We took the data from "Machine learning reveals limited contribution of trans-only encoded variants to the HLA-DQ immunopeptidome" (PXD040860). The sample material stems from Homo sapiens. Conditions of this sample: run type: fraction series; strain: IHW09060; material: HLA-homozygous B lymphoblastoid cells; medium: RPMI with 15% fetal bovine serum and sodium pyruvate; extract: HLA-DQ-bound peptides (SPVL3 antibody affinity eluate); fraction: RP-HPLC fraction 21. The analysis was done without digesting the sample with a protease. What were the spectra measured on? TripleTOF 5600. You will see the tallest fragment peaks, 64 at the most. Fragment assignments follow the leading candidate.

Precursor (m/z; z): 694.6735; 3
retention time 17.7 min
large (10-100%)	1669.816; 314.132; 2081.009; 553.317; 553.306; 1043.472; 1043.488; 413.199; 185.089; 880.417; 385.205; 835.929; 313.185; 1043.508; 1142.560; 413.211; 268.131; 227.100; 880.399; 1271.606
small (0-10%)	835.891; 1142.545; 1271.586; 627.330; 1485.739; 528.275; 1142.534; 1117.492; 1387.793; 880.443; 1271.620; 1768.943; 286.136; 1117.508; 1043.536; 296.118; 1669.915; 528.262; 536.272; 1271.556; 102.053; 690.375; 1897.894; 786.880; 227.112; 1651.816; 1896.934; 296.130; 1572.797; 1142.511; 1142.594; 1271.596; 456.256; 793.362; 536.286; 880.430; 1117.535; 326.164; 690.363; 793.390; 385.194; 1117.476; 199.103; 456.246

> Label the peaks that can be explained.
456.256 [y4] | 553.306 [y5 +P] | 690.363 [y6 +H] | 793.390 [y7 +C] | 880.417 [y8 +S] | 1043.472 [y9 +Y] | 1142.545 [y10 +V] | 1271.586 [y11 +E] | 1485.739 [y13 +TL] | 1572.797 [y14 +S] | 786.880 [y14++] | 1669.816 [y15 +P] | 1897.894 [y17 +EV] | 185.089 [b2 +SP] | 314.132 [b3 +E] | 413.199 [b4 +V] | 536.286 [y5-NH3] | 1651.816 [y15-H2O] | 296.130 [b3-H2O] | 1271.620 [b12-H2O] | 286.136 [a3] | 385.205 [a4] | 227.100 [PE internal] | 528.262 [PSTLE internal] | 627.330 [PSTLEV internal] | 102.053 [imm(E)]

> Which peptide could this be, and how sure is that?
  SPEVPSTLEVYSCHPPRSP [99%]

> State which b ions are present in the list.
b2, b3 and b4.